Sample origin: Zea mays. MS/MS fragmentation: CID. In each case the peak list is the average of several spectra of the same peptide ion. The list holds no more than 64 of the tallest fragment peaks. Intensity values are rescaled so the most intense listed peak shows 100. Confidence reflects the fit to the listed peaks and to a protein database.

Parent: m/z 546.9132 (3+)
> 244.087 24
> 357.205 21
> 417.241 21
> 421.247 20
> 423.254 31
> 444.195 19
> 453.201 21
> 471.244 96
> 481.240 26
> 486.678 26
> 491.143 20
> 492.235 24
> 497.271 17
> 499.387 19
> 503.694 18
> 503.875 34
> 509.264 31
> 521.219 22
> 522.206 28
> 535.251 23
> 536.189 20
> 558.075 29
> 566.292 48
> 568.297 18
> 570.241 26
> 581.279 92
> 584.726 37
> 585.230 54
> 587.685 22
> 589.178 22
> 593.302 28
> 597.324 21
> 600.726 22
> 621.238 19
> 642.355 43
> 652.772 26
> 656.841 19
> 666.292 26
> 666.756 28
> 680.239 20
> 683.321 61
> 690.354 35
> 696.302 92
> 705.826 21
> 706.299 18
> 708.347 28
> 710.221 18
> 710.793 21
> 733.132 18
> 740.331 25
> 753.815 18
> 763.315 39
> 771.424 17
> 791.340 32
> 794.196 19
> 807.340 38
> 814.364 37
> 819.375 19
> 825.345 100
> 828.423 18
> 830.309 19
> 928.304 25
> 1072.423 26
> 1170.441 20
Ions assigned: y3 at 421.247, y4 at 581.279, y5 at 696.302, y6 at 825.345, y8^2+ at 536.189, y9^2+ at 584.726, y12^2+ at 763.315, b3 at 357.205, b4 at 471.244, b5 at 568.297, b6 at 683.321, b7 at 814.364, y6-H2O at 807.340, b6-NH3 at 666.292, b9-NH3^2+ at 521.219, b10-H2O^2+ at 600.726
Proposed sequence: IKDNPN[+0.9840]MEDC[+57.0215]VFR
Confidence in the match: confident
PTMs: deamidation on N6 and carbamidomethylation on C10; Chemical formula: C68H107N19O24S2; Calculated mass: 1637.7178 Da; Bond coverage: 9 of 12